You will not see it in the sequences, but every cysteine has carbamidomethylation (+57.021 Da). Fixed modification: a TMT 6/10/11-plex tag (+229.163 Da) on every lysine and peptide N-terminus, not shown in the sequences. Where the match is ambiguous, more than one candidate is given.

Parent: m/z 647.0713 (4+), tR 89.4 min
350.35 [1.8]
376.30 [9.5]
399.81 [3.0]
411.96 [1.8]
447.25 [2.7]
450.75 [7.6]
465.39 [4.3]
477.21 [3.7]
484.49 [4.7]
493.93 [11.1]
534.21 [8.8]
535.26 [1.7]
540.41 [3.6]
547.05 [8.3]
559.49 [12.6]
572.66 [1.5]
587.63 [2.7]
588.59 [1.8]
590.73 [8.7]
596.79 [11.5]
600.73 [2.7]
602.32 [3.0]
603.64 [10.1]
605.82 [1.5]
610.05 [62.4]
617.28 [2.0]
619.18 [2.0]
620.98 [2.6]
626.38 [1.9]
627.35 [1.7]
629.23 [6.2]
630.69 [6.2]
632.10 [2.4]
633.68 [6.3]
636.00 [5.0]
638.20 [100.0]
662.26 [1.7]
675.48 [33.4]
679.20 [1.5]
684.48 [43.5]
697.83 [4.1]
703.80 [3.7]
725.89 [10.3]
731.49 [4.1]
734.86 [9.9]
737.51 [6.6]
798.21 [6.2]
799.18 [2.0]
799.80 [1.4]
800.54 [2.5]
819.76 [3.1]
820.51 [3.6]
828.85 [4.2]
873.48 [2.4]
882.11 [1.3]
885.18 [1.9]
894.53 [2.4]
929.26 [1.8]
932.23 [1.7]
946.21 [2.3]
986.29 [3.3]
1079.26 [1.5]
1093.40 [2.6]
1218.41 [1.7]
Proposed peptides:
#1 LQMPVMGMTPADDFCQGTK, 0.99
Mods: only the fixed ones; Chemical formula: C105[13C]8H183N25[15N]2O33S4; Calculated monoisotopic mass: 2584.2564 Da; Share of listed intensity explained: 47%; Bond coverage: 9 of 18; Protein match: Dihydropyrimidinase-related protein 4 (Dpysl4, O35098); Organism: Mus musculus; Precursor neutral mass: 2584.256 Da
Peaks accounted for:
376.30: y1 +K
477.21: y2 +T
534.21: y3 +G
684.48: y10++
734.86: y11++ +T
828.85: y13++ +GM
894.53: y14++ +M
602.32: b3 +LQM
798.21: b5 +PV
986.29: b7 +MG
493.93: b7++
559.49: b8++ +M
610.05: b9++ +T
675.48: y10-H2O++
725.89: y11-H2O++
873.48: b14-H2O++
535.26: y3 13C
799.18: b5 13C

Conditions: Sample species: Mus musculus. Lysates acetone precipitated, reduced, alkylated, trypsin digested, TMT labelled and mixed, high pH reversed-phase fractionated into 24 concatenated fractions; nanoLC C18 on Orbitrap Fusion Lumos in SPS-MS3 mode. The proteins underwent trypsin digestion. Fragmentation type: CID. Fragment tolerance: 0.5 m/z.